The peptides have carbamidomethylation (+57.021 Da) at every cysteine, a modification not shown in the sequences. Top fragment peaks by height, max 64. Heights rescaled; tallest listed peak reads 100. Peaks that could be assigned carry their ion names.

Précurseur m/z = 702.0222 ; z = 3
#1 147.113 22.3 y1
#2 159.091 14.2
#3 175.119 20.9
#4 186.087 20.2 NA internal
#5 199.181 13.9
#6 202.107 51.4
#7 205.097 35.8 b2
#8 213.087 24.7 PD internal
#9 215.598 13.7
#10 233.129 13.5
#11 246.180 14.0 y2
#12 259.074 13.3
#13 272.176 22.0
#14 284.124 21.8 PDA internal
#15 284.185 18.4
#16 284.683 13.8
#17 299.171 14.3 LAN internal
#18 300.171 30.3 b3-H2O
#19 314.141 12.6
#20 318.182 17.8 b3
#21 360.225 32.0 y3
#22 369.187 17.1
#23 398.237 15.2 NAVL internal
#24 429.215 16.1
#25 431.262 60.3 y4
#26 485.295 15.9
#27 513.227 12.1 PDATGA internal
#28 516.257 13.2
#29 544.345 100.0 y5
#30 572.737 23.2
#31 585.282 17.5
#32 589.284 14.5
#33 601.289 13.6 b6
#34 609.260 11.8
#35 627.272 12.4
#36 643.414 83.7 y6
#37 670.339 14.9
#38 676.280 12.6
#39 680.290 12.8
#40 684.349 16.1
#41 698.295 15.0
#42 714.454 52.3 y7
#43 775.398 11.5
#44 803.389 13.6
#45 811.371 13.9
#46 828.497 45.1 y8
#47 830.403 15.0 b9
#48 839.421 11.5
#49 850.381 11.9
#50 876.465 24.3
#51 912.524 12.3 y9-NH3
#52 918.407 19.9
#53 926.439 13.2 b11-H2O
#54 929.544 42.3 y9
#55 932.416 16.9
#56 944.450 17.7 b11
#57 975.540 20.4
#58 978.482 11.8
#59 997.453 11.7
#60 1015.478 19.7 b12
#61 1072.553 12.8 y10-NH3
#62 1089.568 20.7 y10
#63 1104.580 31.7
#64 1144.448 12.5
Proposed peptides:
* FGLPDATGAGGACTNAVLANVK - 0.99
Modifications: only the fixed ones
Chemical formula: C90H146N26O30S
Calculated monoisotopic mass: 2103.0419 Da
Precursor mass error: +1.4 ppm
Matched intensity: 55%
Bond coverage: 15 of 21
From protein: Metacaspase (Esi_0024_0077, D8LJ59)
Location: 93-114
Observed mass: 2103.045 Da

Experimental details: Sample species: Ectocarpus siliculosus. Recorded for this sample: strain: Ec32; material: histones from isolated nuclei; extract: acid-extracted histones, SDS-PAGE gel band, protease digest. Digest: trypsin. MS/MS on Q Exactive HF-X, fragmentation by HCD.